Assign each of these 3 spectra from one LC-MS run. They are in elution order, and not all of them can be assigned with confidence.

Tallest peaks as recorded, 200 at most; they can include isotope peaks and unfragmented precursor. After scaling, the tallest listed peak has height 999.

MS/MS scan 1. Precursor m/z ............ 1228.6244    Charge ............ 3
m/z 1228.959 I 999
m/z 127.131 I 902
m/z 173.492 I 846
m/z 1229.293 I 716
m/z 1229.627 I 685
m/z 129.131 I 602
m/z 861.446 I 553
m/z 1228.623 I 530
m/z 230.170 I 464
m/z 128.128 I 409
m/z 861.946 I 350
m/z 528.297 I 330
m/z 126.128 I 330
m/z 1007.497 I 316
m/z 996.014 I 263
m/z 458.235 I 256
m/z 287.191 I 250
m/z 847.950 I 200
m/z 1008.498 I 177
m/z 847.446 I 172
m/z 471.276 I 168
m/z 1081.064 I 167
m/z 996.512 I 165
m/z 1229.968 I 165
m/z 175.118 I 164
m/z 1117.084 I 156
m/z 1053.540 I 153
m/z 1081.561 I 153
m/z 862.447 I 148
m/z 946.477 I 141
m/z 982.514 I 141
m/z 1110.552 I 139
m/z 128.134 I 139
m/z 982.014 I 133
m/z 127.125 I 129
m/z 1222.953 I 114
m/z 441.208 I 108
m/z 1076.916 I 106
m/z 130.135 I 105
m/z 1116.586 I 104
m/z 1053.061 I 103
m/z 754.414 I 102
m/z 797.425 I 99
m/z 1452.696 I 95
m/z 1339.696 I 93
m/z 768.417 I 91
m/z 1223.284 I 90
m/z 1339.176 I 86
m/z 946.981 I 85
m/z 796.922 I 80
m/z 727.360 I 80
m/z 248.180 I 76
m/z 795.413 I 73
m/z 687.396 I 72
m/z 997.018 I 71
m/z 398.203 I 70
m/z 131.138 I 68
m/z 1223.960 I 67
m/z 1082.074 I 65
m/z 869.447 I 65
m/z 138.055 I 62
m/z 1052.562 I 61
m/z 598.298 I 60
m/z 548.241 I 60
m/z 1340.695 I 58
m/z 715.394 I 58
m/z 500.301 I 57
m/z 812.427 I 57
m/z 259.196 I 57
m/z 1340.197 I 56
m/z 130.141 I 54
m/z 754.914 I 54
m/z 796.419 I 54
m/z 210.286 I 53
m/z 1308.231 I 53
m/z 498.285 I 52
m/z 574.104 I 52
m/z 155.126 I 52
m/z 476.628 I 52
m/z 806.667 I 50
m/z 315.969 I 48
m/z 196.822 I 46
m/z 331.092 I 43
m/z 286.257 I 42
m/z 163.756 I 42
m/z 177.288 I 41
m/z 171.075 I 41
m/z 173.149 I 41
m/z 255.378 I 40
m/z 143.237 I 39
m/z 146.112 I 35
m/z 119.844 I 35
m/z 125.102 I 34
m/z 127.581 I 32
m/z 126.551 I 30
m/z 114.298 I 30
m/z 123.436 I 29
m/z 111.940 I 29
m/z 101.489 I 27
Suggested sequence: [TMT6plex]-GPSGPP[Oxidation]GPDGNK[TMT6plex]GEP[Oxidation]GVLGAP[Oxidation]GTAGPSGPSGLPGER, probability 70%
Marked peaks: 126.128 reporter, 127.125 reporter, 127.131 reporter, 128.128 reporter, 128.134 reporter, 129.131 reporter, 130.135 reporter, 130.141 reporter, 131.138 reporter, 171.075 internal P[Oxidation]G, 175.118 y(1), 230.170 cleaved tag, 259.196 a(1), 287.191 b(1), 398.203 y(8)-NH3++, 441.208 y(4)-NH3, 458.235 y(4), 471.276 b(3), 500.301 a(4), 528.297 b(4), 768.417 b(12)++, 795.413 b(7), 796.419 b(7) M+1, 796.922 b(13)++, 797.425 b(13)++ M+1, 812.427 y(8), 861.446 b(14)++, 861.946 b(14)++ M+1, 862.447 b(14)++ M+2, 869.447 y(9), 946.477 b(16)++, 946.981 b(16)++ M+1, 996.014 b(17)++, 996.512 b(17)++ M+1, 997.018 b(17)++ M+2, 1007.497 b(9), 1008.498 b(9) M+1, 1052.562 b(18)++, 1053.061 b(18)++ M+1, 1053.540 y(11), 1081.064 b(19)++, 1081.561 b(19)++ M+1, 1110.552 y(12), 1116.586 b(20)++, 1117.084 b(20)++ M+1, 1222.953 precursor-NH3+++, 1223.284 precursor-NH3+++ M+1, 1228.623 precursor+++, 1228.959 precursor+++ M+1, 1229.293 precursor+++ M+2, 1229.627 precursor+++ M+3, 1339.176 y(27)++, 1452.696 y(16)

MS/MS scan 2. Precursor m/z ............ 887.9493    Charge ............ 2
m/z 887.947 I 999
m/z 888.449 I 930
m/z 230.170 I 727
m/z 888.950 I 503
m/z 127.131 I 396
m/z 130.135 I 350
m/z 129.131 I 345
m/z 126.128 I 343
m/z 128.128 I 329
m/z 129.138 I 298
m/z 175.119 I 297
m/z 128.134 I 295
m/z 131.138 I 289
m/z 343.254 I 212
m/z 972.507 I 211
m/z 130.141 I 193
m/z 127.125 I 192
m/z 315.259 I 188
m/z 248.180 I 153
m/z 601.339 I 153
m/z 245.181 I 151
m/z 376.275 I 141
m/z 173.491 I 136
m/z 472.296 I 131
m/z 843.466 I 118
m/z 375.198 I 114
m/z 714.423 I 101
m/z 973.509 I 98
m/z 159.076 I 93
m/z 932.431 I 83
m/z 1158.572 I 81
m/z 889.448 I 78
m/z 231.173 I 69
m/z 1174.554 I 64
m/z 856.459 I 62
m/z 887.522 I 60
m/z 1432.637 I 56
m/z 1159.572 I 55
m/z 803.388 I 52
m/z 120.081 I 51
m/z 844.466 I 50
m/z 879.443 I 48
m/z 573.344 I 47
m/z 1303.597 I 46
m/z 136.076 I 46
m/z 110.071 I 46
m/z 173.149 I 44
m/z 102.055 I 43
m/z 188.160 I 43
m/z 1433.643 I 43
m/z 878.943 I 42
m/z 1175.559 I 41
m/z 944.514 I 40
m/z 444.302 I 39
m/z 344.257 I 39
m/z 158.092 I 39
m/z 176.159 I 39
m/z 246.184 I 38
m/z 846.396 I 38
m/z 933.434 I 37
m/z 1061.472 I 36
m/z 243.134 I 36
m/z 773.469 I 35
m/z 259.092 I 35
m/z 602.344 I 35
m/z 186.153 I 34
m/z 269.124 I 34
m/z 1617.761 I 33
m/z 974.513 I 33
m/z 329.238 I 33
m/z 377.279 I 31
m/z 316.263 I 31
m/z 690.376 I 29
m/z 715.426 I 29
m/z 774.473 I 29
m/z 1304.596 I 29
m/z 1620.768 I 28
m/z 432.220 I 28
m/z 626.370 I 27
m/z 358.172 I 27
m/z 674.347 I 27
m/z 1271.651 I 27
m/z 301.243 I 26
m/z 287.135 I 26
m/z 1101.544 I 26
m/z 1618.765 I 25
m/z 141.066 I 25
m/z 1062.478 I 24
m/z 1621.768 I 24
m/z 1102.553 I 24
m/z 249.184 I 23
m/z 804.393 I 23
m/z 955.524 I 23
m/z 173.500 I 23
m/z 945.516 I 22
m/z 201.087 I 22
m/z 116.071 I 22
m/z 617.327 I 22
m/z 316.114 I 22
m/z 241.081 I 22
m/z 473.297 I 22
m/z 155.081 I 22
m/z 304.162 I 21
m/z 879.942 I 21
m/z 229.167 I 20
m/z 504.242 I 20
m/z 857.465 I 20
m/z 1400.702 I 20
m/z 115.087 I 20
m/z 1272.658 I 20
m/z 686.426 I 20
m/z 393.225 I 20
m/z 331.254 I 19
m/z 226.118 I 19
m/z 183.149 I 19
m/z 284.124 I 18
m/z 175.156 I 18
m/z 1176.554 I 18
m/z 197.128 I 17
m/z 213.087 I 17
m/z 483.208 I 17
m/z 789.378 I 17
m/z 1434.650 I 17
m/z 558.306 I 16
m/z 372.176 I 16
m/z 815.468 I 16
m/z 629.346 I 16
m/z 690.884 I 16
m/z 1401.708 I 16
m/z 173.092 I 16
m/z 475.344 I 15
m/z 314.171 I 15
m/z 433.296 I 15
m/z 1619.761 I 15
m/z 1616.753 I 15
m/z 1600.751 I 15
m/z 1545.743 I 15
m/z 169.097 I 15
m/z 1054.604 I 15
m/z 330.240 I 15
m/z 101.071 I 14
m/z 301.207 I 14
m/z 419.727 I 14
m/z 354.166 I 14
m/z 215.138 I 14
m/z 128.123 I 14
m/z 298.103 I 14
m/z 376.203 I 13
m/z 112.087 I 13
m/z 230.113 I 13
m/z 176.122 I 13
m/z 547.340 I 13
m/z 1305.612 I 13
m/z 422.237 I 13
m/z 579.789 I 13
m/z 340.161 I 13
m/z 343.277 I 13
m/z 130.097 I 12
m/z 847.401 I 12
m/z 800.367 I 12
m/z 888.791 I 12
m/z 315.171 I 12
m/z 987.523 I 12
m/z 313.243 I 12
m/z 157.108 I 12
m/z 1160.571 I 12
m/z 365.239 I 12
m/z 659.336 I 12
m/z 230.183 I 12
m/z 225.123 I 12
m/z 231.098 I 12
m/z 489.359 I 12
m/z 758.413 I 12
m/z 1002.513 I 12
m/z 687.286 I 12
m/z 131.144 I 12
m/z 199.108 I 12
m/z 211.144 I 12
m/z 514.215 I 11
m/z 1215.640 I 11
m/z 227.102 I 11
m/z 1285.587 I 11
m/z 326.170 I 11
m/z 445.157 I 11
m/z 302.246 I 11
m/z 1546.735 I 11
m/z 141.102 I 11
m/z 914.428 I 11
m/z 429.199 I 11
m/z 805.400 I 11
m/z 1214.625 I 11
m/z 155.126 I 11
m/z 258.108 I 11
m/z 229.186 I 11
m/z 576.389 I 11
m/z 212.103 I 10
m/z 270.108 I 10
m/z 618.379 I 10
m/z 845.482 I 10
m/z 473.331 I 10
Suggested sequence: [TMT6plex]-IEELEEE[Carbamidomethyl]IEAER, probability 35% / [TMT6plex]-IEELEEE[Carbamidomethyl]LEAER, probability 35%
Marked peaks (best match): 102.055 E immonium, 112.087 R-NH3 immonium, 126.128 reporter, 127.125 reporter, 127.131 reporter, 128.123 reporter, 128.128 reporter, 128.134 reporter, 129.131 reporter, 129.138 reporter, 130.135 reporter, 130.141 reporter, 131.138 reporter, 131.144 reporter, 157.108 y(1)-H2O, 158.092 y(1)-NH3, 173.092 internal EA-CO, 175.119 y(1), 176.122 y(1) M+1, 201.087 internal EA, 215.138 internal EL-CO, 225.123 internal EL-H2O, 230.170 cleaved tag, 231.098 internal EE-CO, 231.173 cleaved tag M+1, 241.081 internal EE-H2O, 243.134 internal EL, 259.092 internal EE, 287.135 y(2)-NH3, 298.103 internal EE[Carbamidomethyl]-H2O, 304.162 y(2), 314.171 internal IEA, 315.259 a(1), 316.114 internal EE[Carbamidomethyl], 316.263 a(1) M+1, 343.254 b(1), 344.257 b(1) M+1, 354.166 internal EEL-H2O, 358.172 y(3)-NH3, 372.176 internal EEL, 375.198 y(3), 376.203 y(3) M+1, 429.199 internal EE[Carbamidomethyl]I, 444.302 a(2), 445.157 internal EEE[Carbamidomethyl], 472.296 b(2), 473.297 b(2) M+1, 504.242 y(4), 573.344 a(3), 601.339 b(3), 602.344 b(3) M+1, 617.327 y(5), 686.426 a(4), 714.423 b(4), 715.426 b(4) M+1, 803.388 y(6), 804.393 y(6) M+1, 805.400 y(6) M+2, 815.468 a(5), 843.466 b(5), 844.466 b(5) M+1, 878.943 precursor-H2O++, 879.443 precursor-H2O++ M+1, 879.942 precursor-H2O++ M+2, 887.947 precursor++, 888.449 precursor++ M+1, 888.950 precursor++ M+2, 889.448 precursor++ M+3, 914.428 y(7)-H2O, 932.431 y(7), 933.434 y(7) M+1, 944.514 a(6), 945.516 a(6) M+1, 972.507 b(6), 973.509 b(6) M+1, 974.513 b(6) M+2, 1061.472 y(8), 1062.478 y(8) M+1, 1158.572 b(7), 1159.572 b(7) M+1, 1160.571 b(7) M+2, 1174.554 y(9), 1175.559 y(9) M+1, 1176.554 y(9) M+2, 1271.651 b(8), 1272.658 b(8) M+1, 1285.587 y(10)-H2O, 1303.597 y(10), 1304.596 y(10) M+1, 1400.702 b(9), 1401.708 b(9) M+1, 1432.637 y(11), 1433.643 y(11) M+1, 1434.650 y(11) M+2

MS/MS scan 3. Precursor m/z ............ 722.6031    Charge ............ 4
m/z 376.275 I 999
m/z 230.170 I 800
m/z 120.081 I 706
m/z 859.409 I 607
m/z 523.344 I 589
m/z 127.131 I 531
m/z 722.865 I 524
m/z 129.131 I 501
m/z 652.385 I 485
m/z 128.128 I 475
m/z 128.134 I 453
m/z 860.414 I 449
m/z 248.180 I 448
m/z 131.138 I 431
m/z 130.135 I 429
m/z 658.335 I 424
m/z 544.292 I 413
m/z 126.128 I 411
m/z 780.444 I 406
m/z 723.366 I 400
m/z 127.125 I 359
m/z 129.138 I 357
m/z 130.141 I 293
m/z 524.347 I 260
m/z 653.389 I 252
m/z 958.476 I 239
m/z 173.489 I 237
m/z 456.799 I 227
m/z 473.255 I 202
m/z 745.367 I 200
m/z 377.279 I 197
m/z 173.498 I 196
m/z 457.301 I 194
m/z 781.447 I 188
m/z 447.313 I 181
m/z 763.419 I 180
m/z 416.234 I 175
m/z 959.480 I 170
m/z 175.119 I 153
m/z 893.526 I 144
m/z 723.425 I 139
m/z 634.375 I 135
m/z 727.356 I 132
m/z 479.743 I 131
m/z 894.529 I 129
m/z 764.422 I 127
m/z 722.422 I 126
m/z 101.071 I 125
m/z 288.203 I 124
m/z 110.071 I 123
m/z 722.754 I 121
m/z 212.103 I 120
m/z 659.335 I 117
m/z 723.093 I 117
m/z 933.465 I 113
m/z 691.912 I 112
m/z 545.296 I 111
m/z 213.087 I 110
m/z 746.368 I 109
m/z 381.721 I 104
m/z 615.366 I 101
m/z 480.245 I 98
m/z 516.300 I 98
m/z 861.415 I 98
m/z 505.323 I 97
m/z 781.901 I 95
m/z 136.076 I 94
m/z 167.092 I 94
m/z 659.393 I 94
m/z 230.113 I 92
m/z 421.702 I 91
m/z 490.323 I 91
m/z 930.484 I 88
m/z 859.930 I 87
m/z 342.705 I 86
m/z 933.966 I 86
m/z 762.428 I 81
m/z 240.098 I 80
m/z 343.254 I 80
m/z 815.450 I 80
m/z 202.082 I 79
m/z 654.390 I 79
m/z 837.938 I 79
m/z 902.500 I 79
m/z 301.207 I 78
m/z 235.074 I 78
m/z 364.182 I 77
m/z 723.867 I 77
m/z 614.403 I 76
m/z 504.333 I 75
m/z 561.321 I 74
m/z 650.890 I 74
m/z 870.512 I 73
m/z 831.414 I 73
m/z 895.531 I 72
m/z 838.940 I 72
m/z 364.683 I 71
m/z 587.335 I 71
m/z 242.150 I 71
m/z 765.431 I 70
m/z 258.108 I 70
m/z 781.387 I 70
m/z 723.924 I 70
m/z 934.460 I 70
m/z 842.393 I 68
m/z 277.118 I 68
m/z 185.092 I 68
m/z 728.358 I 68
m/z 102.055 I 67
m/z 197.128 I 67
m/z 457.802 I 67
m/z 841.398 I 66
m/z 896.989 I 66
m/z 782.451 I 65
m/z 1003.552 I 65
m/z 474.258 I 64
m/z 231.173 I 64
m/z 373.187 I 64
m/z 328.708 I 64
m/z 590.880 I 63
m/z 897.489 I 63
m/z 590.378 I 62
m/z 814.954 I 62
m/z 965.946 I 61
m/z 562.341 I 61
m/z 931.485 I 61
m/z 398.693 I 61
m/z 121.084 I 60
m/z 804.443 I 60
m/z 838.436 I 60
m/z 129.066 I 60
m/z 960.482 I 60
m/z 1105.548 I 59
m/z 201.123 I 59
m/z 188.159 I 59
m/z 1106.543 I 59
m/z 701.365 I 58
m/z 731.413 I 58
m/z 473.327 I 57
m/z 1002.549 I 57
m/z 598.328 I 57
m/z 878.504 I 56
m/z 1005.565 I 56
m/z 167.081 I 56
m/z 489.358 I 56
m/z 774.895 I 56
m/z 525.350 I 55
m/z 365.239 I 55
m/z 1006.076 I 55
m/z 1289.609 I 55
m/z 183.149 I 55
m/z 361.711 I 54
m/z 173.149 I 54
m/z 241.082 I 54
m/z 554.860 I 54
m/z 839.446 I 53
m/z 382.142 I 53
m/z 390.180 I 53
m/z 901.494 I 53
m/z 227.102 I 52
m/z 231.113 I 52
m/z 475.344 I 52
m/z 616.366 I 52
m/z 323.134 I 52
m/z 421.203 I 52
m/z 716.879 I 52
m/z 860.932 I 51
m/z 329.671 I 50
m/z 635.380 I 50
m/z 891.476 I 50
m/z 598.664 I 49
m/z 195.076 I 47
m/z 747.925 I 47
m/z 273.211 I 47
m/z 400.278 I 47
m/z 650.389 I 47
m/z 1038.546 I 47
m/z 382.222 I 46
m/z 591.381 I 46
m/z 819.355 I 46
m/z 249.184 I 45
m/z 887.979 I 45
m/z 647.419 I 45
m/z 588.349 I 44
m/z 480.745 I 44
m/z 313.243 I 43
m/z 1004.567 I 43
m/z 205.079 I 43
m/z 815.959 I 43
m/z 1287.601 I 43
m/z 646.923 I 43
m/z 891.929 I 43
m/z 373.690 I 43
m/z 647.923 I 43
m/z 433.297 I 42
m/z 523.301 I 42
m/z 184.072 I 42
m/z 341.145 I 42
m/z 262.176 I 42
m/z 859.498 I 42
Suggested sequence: [TMT6plex]-ADGANSNVFSM[Oxidation]FEQTQIQEFK[TMT6plex] + a sodium ion in place of a proton (+21.982 Da) (site open), probability 90%
Marked peaks: 101.071 Q immonium, 102.055 E immonium, 120.081 F immonium, 121.084 F immonium M+1, 126.128 reporter, 127.125 reporter, 127.131 reporter, 128.128 reporter, 128.134 reporter, 129.066 internal GA, 129.131 reporter, 129.138 reporter, 130.135 reporter, 130.141 reporter, 131.138 reporter, 184.072 internal NS-H2O, 202.082 internal NS, 212.103 internal QT-H2O, 230.113 internal QT, 230.170 cleaved tag, 231.173 cleaved tag M+1, 235.074 internal SM[Oxidation], 240.098 internal QE-H2O, 242.150 internal QI, 258.108 internal QE, 262.176 y(2)++, 273.211 a(1), 277.118 internal EF, 301.207 b(1), 376.275 y(1), 377.279 y(1) M+1, 381.721 y(4)-H2O++, 382.142 internal FSM[Oxidation], 382.222 y(4)-H2O++ M+1, 416.234 b(2), 473.255 b(3), 474.258 b(3) M+1, 516.300 a(4), 523.344 y(2), 524.347 y(2) M+1, 525.350 y(2) M+2, 544.292 b(4), 545.296 b(4) M+1, 634.375 y(3)-H2O, 635.380 y(3)-H2O M+1, 652.385 y(3), 653.389 y(3) M+1, 654.390 y(3) M+2, 658.335 b(5), 659.335 b(5) M+1, 701.365 y(9)++, 727.356 b(6)-H2O, 728.358 b(6)-H2O M+1, 745.367 b(6), 746.368 b(6) M+1, 762.428 y(4)-H2O, 763.419 y(4)-NH3, 764.422 y(4)-NH3 M+1, 765.431 y(4)-NH3 M+2, 774.895 y(10)++, 780.444 y(4), 781.447 y(4) M+1, 782.451 y(4) M+2, 831.414 a(7), 841.398 b(7)-H2O, 859.409 b(7), 859.930 y(12)-CH4SO++, 860.414 b(7) M+1, 861.415 b(7) M+2, 891.929 y(12)++, 893.526 y(5), 894.529 y(5) M+1, 895.531 y(5) M+2, 930.484 a(8), 931.485 a(8) M+1, 958.476 b(8), 959.480 b(8) M+1, 960.482 b(8) M+2, 1105.548 b(9), 1106.543 b(9) M+1

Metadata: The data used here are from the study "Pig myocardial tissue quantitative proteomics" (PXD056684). Source species: Sus scrofa domesticus. The study asks how low cumulative doses of doxorubicin affect the myocardium of pigs with pre-existing left ventricular pressure overload from aortic banding. Sixteen pigs were split into control, doxorubicin, banding and banding plus doxorubicin groups, and the heart tissue was analysed by TMT10plex quantitative proteomics, with groups mixed within each multiplex run. The sample: strain: Large White; material: myocardial tissue. Cleaved with trypsin. Recorded with HCD fragmentation (instrument: Orbitrap Fusion).